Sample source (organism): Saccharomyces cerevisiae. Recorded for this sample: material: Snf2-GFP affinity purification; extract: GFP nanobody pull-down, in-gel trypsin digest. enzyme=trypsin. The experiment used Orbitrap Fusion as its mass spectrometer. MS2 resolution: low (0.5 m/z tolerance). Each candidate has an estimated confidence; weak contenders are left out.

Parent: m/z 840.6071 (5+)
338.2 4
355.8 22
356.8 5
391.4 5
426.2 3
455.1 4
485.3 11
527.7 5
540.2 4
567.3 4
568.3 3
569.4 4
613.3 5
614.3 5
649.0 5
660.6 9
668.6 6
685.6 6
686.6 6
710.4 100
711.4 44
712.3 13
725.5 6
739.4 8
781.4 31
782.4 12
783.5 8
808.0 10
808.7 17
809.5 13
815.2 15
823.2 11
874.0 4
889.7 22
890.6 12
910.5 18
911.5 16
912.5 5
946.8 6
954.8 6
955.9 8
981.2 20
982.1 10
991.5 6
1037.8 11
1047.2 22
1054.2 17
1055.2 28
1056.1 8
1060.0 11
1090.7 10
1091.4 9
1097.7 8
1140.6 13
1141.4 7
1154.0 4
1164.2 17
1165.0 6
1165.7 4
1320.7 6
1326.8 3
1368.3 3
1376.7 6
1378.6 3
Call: NPFNKPNIETGENHN[+0.9840]GQSISNENDVKPISIEAPQFYR
Assignment confidence: 40%
Other candidates: N[+0.9840]PFNKPNIETGENHNGQSISNENDVKPISIEAPQFYR, probability 15%; NPFNKPN[+0.9840]IETGENHNGQSISNENDVKPISIEAPQFYR, probability 10%; NPFN[+0.9840]KPNIETGENHNGQSISNENDVKPISIEAPQFYR, probability 5%
These differ only in where the modification sits.
Neutral mass: 4197.999 Da
Annotation for the first candidate: 338.2 is y2, 355.8 is y5 2+, 391.4 is y6 2+, 485.3 is y3, 527.7 is b9 2+, 613.3 is y4, 710.4 is y5, 711.4 is y5 M+1, 781.4 is y6, 782.4 is y6 M+1, 808.7 is b22 3+, 910.5 is y7, 1047.2 is b19 2+, 1054.2 is y18 2+, 1090.7 is b20 2+, 1140.6 is b31 3+, 1154.0 is y20 2+, 1164.2 is b32 3+, 1320.7 is y11, 1326.8 is b24 2+